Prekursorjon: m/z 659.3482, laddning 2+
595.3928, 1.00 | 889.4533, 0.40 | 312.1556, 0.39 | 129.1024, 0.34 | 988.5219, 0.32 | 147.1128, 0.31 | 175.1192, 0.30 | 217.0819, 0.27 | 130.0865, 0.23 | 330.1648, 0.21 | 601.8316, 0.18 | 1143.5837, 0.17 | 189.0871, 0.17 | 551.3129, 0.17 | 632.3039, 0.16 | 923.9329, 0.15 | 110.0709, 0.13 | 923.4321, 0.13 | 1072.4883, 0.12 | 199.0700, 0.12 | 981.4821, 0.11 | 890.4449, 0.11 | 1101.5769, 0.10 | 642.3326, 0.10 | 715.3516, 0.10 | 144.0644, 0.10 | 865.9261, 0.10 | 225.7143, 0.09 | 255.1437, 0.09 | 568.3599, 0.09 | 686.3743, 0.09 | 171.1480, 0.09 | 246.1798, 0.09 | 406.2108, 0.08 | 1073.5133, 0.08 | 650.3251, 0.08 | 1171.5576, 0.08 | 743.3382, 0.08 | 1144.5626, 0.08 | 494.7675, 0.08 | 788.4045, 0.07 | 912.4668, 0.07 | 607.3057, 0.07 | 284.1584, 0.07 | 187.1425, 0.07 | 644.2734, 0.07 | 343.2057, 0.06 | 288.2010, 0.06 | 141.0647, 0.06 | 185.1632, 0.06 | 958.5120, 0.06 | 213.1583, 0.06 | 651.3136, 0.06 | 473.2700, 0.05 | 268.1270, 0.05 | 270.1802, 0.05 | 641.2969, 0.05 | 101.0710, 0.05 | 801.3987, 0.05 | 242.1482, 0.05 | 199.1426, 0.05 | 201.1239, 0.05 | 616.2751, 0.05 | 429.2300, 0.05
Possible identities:
* DTLVTRPEC[Carbamidomethyl]VK: near certain, 99%
Formula: C55H96N16O19S
Theoretical neutral mass: 1316.6758 Da
Bonds covered: 9 of 10
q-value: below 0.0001
Protein: LCP family protein (OGH68_29090, A0ABY6IDR6)
Residues: 133-143
Species: Streptomyces peucetius
Precursor neutral mass: 1316.682 Da
Order taken from the database: P7-E8
Peak identities: y7 = 889.4533; b3-H2O = 312.1556; y1-H2O = 129.1024; y8 = 988.5219; y1 = 147.1128; b2 = 217.0819; y1-NH3 = 130.0865; b3 = 330.1648; y10^2 = 601.8316; a10 = 1143.5837; a2 = 189.0871; y9^2 = 551.3129; y5 = 632.3039; b9 = 1072.4883; b2-H2O = 199.0700; b6 = 686.3743; y2 = 246.1798; y3 = 406.2108; b10 = 1171.5576; y8^2 = 494.7675; y6 = 788.4045; b8 = 912.4668; internal-LV-CO = 185.1632; internal-LV = 213.1583; internal-VT = 201.1239; b4 = 429.2300

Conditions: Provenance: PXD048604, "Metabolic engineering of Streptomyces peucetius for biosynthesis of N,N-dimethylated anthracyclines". Sample source (organism): Streptomyces peucetius subsp. caesius. The proteins were cleaved with trypsin. The instrument in this experiment was Q Exactive HF; ions were fragmented by HCD.